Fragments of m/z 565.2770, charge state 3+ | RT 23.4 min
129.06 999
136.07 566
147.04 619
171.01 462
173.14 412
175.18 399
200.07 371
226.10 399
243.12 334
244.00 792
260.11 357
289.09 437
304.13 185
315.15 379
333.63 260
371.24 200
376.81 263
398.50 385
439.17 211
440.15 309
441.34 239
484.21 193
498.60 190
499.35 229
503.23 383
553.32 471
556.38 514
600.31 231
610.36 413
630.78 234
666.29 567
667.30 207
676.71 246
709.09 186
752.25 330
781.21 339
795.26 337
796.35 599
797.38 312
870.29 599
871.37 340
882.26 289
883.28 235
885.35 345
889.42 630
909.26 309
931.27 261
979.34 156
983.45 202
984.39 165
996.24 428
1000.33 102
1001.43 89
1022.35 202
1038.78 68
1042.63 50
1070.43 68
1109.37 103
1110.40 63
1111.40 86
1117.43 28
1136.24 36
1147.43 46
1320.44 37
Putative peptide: QNVDQLNTDYAKER
Reliability: firm
Elemental formula: C70H112N22O27 | Monoisotopic mass: 1692.8067 Da | Precursor mass error: +1.4 ppm | Bond coverage: 10 of 13 | Neutral mass: 1692.809 Da | Residues the ladder does not order: Q1-N2, D4-Q5, A11-K12
Assignments:
136.07,imm Y
175.18,y1
243.12,b2
304.13,y2
333.63,y5++
439.17,b4-H2O
498.60,y8++
503.23,y4
666.29,y5
667.30,y5 M+1
676.71,y11++
781.21,y6
882.26,y7
979.34,y8-NH3
996.24,y8
1109.37,y9
1110.40,y9 M+1

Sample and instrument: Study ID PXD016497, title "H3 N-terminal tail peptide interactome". Organism(s): Xenopus laevis. Sample conditions: material: egg extract; extract: biotinylated H3.3 N-terminal tail peptide pull-down, streptavidin beads. Digestion was done with trypsin. MS instrument: Orbitrap Fusion | fragmentation: HCD. Fragment masses are of low resolution, good to about 0.5 m/z.